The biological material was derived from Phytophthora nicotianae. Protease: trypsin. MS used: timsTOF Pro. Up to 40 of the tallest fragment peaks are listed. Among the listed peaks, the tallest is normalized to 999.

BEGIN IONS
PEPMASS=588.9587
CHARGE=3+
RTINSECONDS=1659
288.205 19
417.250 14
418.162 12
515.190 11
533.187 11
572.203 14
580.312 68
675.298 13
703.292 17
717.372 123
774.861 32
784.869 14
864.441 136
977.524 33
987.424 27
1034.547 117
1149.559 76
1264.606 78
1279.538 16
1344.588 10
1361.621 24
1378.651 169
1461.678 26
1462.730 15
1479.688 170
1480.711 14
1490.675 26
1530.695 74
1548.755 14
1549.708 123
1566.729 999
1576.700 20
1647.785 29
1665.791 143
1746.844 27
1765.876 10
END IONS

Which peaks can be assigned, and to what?
| m/z | ion |
|---|---|
| 288.205 | y2 |
| 417.250 | y3 |
| 580.312 | y4 |
| 717.372 | y5 |
| 864.441 | y6 |
| 977.524 | y7 |
| 1034.547 | y8 |
| 1264.606 | y10 |
| 1378.651 | y11 |
| 1479.688 | y12 |
| 1566.729 | y13 |
| 1665.791 | y14 |
| 1361.621 | y11-17 |
| 1461.678 | y12-18 |
| 1549.708 | y13-17 |
| 774.861 | y13-18(2+) |
| 1647.785 | y14-18 |
| 418.162 | int(STND) |

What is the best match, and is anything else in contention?
VVSTNDDGLFHYEIR
Reliability: very high
Lower-ranked matches: none found

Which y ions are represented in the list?
y2, y3, y4, y5, y6, y7, y8, y10, y11, y12, y13 and y14.

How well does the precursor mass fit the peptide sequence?
That is an error of +3.6 ppm, since the calculated m/z is 588.9566.

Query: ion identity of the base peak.
m/z 1566.729 is labelled y13, which refers to the last 13 residues (STNDDGLFHYEIR), charge 1+.